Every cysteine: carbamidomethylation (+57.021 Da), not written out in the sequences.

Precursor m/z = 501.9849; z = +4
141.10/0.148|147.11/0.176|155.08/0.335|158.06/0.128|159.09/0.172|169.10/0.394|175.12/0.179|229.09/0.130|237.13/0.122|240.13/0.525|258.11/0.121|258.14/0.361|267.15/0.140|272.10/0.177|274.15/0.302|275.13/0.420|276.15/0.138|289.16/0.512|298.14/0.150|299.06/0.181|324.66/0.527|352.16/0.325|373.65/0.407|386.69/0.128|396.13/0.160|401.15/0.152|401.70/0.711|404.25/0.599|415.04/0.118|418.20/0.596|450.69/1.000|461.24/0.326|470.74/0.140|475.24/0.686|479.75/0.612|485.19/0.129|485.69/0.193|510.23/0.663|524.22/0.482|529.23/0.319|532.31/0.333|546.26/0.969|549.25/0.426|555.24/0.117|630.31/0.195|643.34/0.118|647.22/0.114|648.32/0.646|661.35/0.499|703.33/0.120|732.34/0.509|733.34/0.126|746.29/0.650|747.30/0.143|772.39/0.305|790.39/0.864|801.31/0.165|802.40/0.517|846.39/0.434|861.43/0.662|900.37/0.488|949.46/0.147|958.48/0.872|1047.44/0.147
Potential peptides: {"VHRAS(ph)DPGFPAEEQKEK": "high"}
Bonds covered: 11 of 16; Precursor neutral mass: 2003.910 Da
Annotation:
ion	m/z
internal PA-CO	141.10
y1	147.11
internal PG	155.08
internal PA	169.10
b2	237.13
internal EQ	258.11
y2-H2O	258.14
b5-H3PO4^2	267.15
y2	276.15
internal PAE	298.14
b6-H3PO4^2	324.66
b6^2	373.65
y6-H2O^2	386.69
b8-H3PO4^2	401.70
y3	404.25
b8^2	450.69
y8-H2O^2	470.74
b9-H3PO4^2	475.24
y8^2	479.75
b9^2	524.22
y4	532.31
internal PAEEQ	555.24
y11^2	630.31
y5-H2O	643.34
b6-H3PO4	648.32
y5	661.35
b6	746.29
y6-H2O	772.39
y6	790.39
b8-H3PO4	802.40
y7	861.43
b8	900.37
b9-H3PO4	949.46
y8	958.48
b9	1047.44

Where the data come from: The sample analysed here came from Xenopus tropicalis. The sample: material: whole embryo lysate, soluble fraction; genotype: wild type; treatment: uninjected control; time: stage 10. Instrument | LTQ Orbitrap Elite.